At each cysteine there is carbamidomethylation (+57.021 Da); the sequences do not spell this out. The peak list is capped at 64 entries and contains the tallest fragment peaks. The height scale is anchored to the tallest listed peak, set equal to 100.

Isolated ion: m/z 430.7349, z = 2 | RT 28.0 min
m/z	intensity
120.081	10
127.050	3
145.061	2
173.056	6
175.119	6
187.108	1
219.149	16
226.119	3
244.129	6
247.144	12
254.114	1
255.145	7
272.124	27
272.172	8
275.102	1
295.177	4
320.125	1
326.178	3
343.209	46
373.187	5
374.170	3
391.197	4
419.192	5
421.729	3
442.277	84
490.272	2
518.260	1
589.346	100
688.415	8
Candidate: GDVFVAPR, probability 0.99
Molecular formula: C39H61N11O11
Error: +0.1 ppm
Observed mass: 859.455 Da
Assignments: {"imm. F": 120.081, "a2": 145.061, "b2": 173.056, "y1": 175.119, "internal VF-CO": 219.149, "a3": 244.129, "internal VF": 247.144, "b3-H2O": 254.114, "y2-NH3": 255.145, "b3": 272.124, "y2": 272.172, "y5++": 295.177, "y3-NH3": 326.178, "y3": 343.209, "a4": 391.197, "b4": 419.192, "precursor-H2O++": 421.729, "y4": 442.277, "b5": 518.260, "y5": 589.346, "y6": 688.415}

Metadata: The sample: run type: standard. Fragmentation was carried out by HCD. Material: synthetic peptides.